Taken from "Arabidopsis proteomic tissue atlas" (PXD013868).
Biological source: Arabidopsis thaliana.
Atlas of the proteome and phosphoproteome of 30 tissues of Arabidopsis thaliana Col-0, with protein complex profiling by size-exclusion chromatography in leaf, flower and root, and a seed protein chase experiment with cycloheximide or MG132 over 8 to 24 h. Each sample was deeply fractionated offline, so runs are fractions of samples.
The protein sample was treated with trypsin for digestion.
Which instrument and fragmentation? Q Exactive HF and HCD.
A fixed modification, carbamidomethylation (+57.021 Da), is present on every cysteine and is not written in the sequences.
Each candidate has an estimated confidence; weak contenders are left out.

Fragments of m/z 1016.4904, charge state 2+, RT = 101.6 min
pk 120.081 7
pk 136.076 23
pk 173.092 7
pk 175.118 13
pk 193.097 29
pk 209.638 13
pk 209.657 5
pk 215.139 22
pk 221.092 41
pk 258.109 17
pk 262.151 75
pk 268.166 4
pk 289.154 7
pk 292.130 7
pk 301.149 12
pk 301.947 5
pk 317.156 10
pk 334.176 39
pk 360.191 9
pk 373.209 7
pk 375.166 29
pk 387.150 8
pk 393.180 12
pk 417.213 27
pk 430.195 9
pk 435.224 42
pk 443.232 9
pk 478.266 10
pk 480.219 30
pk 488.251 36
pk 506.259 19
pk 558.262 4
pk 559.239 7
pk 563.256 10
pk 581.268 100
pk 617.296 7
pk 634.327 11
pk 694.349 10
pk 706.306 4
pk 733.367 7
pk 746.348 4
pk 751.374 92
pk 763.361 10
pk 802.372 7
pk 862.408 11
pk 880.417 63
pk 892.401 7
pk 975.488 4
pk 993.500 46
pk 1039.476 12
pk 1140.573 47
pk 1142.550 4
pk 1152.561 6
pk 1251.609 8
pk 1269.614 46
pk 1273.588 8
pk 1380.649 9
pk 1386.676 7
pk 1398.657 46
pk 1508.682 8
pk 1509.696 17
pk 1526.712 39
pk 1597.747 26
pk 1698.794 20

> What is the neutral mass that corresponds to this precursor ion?
The value is 2030.966 Da, the product of (m/z − 1.00728) and 2.

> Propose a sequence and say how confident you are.
GYITAQEEFLEGITW(diox)SR (prob. 0.90)

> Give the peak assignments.
120.081	imm F
136.076	imm Y
173.092	TA internal
175.118	y1
193.097	a2
215.139	IT internal
221.092	b2
258.109	QE internal
262.151	y2
301.149	TAQ internal
334.176	b3
387.150	QEE internal
417.213	b4-H2O
430.195	TAQE internal
435.224	b4
478.266	a5
480.219	y3
488.251	b5-H2O
506.259	b5
563.256	y4-H2O
581.268	y4
617.296	b6-NH3
634.327	b6
694.349	y5
733.367	y6-H2O
751.374	y6
763.361	b7
862.408	y7-H2O
880.417	y7
892.401	b8
975.488	y8-H2O
993.500	y8
1039.476	b9
1140.573	y9
1152.561	b10
1251.609	y10-H2O
1269.614	y10
1380.649	y11-H2O
1398.657	y11
1509.696	y12-NH3
1526.712	y12
1597.747	y13
1698.794	y14

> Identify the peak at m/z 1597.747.
m/z: 1597.747 | Ion: y13 | Description: the last 13 residues (AQEEFLEGITWSR), charge 1+

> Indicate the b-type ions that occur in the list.
b2, b3, b4, b5, b6, b7, b8, b9 and b10.

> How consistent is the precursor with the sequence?
theoretical_mz=1016.4865; error=+3.8 ppm.